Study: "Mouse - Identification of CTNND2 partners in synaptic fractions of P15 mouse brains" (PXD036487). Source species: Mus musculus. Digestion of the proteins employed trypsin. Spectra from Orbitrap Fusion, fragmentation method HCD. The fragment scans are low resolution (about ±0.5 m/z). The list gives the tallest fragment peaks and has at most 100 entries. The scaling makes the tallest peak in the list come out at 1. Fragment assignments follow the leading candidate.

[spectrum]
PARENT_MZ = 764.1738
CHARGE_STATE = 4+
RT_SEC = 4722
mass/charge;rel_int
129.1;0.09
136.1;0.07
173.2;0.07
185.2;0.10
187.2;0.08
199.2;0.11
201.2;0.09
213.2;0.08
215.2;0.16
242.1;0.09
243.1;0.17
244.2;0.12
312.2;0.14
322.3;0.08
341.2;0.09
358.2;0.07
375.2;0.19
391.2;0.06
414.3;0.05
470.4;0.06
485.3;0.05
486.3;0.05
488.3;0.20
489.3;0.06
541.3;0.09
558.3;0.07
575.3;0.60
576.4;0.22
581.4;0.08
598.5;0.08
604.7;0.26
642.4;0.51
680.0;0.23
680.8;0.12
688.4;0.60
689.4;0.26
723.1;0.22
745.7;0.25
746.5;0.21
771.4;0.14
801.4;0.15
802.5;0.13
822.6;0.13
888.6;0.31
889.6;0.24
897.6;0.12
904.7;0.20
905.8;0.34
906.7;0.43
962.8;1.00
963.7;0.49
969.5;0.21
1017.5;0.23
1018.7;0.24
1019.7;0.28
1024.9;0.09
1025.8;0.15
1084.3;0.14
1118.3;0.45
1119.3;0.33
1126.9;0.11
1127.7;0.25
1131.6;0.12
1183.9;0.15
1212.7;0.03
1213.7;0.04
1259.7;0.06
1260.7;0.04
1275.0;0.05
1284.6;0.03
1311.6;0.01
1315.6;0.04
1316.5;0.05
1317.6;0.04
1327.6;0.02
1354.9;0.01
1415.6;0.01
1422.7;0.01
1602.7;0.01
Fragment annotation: 375.2 is y3 | 488.3 is y4 | 575.3 is y5 | 688.4 is y6 | 801.4 is y7 | 888.6 is y8 | 1017.5 is y9 | 185.2 is b2 | 322.3 is b3 | 485.3 is b4 | 1131.6 is b9 | 1259.7 is b10 | 771.4 is b13++ | 604.7 is b16+++ | 962.8 is b17++ | 680.0 is b18+++ | 1126.9 is b20++ | 1183.9 is b21++ | 129.1 is y1-H2O | 358.2 is y3-NH3 | 470.4 is y4-H2O | 558.3 is y5-NH3 | 1118.3 is b20-H2O++ | 243.1 is y2-H2O or b4++ | 723.1 is b12++ or b19+++ | 905.8 is b16++ or y24-H2O+++ | 136.1 is imm. Y | 489.3 is y4 13C | 576.4 is y5 13C | 689.4 is y6 13C | 1260.7 is b10 13C
Proposed peptide: ALHYKELEFQKGPTPAILESLISINNK - 0.99
Modifications: none
Formula: C140H225N35O41
Calculated monoisotopic mass: 3052.6597 Da
Bonds covered: 15 of 26
Observed mass: 3052.666 Da
Stretches of unproven order: A1-L2, K5-F9, K11-P13, T14-A16, N25-K27